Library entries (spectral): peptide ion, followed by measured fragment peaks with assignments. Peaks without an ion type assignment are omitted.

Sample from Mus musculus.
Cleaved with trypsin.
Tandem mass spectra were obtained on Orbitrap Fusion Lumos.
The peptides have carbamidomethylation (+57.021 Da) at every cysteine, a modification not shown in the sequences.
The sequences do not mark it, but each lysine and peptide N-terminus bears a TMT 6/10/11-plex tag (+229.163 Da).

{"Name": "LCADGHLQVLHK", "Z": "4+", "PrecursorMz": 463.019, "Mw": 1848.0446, "mz_values": [230.171, 376.277, 513.336, 746.372, 442.219, 257.172, 689.350, 503.286, 343.255, 626.420, 562.790, 315.260, 133.043, 883.430, 498.761], "intensity_values": [100, 99, 49, 42, 38, 36, 32, 24, 20, 14, 13, 11, 9, 8, 7], "ion": ["cleaved tag", "y1", "y2", "b5", "b6^2+", "y2^2+", "b4", "b2", "b1", "y3", "b8^2+", "a1", "immonium C(cam)", "b6", "b7^2+"]}
Match confidence: high

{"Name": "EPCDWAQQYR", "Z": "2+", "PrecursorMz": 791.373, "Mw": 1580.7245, "mz_values": [230.171, 331.219, 359.213, 175.119, 851.415, 731.323, 373.118, 1224.528, 1223.525, 159.092, 136.076, 158.093, 338.183, 917.402, 988.440, 258.091, 230.096, 559.198, 321.157, 257.125, 966.442], "intensity_values": [100, 46, 40, 36, 35, 30, 23, 20, 19, 15, 13, 10, 7, 6, 6, 6, 6, 5, 5, 5, 4], "ion": ["cleaved tag", "a1", "b1", "y1", "y6", "b4", "int PCD", "y9 13C", "y9", "immonium W", "immonium Y", "y1-NH3", "y2", "b5", "b6", "int PC", "int PC-CO", "int PCDW", "y2-NH3", "int QQ", "y7"]}
Match confidence: high

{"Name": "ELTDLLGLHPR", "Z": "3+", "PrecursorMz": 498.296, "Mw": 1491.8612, "mz_values": [688.372, 579.337, 272.172, 801.456, 359.213, 230.171, 692.421, 175.119, 308.172, 472.297, 409.231, 255.146, 573.345, 205.119, 555.335, 522.316, 331.219, 562.310, 971.561, 670.362, 773.462, 444.302, 421.256, 392.205, 235.119, 914.540], "intensity_values": [100, 47, 28, 17, 17, 16, 15, 13, 12, 12, 9, 9, 8, 6, 6, 5, 5, 5, 4, 3, 3, 3, 3, 3, 3, 2], "ion": ["b4", "y5", "y2", "b5", "b1", "cleaved tag", "y6", "y1", "int GLH", "b2", "y3", "y2-NH3", "b3", "y3^2+", "b3-H2O", "y4", "a1", "y5-NH3", "b7", "b4-H2O", "a5", "a2", "int LGLH", "y3-NH3", "int HP", "b6"]}
Match confidence: high

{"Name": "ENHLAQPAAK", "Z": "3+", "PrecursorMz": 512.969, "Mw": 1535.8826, "mz_values": [230.170, 376.276, 610.315, 305.661, 615.403, 473.256, 447.313, 582.320, 362.204, 518.350], "intensity_values": [100, 52, 33, 28, 22, 21, 17, 14, 11, 10], "ion": ["cleaved tag", "y1", "b3", "b3^2+", "y4", "b2", "y2", "a3", "b4^2+", "y3"]}
Match confidence: high

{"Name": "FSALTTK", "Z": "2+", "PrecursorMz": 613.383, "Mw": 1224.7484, "mz_values": [230.171, 376.277, 535.309, 578.372, 648.393, 464.272, 377.239, 849.525, 349.245, 477.324, 749.441, 691.456, 507.314, 762.493, 436.277, 620.399, 120.081], "intensity_values": [100, 30, 25, 21, 20, 18, 17, 15, 14, 13, 10, 9, 8, 8, 5, 5, 4], "ion": ["cleaved tag", "y1", "b3", "y3", "b4", "b2", "b1", "y6", "a1", "y2", "b5", "y4", "a3", "y5", "a2", "a4", "immonium F"]}
Match confidence: high

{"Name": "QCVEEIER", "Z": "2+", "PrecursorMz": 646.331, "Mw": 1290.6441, "mz_values": [175.119, 230.170, 875.413, 746.371, 518.260, 417.246, 617.328, 358.229, 934.430, 158.092, 546.289, 847.418, 330.234, 518.192, 589.333, 287.135, 304.162, 718.375, 774.399, 988.498, 490.265, 259.093], "intensity_values": [100, 91, 53, 39, 27, 19, 19, 18, 17, 16, 16, 15, 13, 10, 10, 9, 9, 9, 9, 7, 6, 6], "ion": ["y1", "cleaved tag", "b5", "b4", "b2", "y3", "b3", "b1", "y7", "y1-NH3", "y4", "a5", "a1", "int CVEE", "a3", "y2-NH3", "y2", "a4", "y6", "b6", "a2", "int EE"]}
Match confidence: high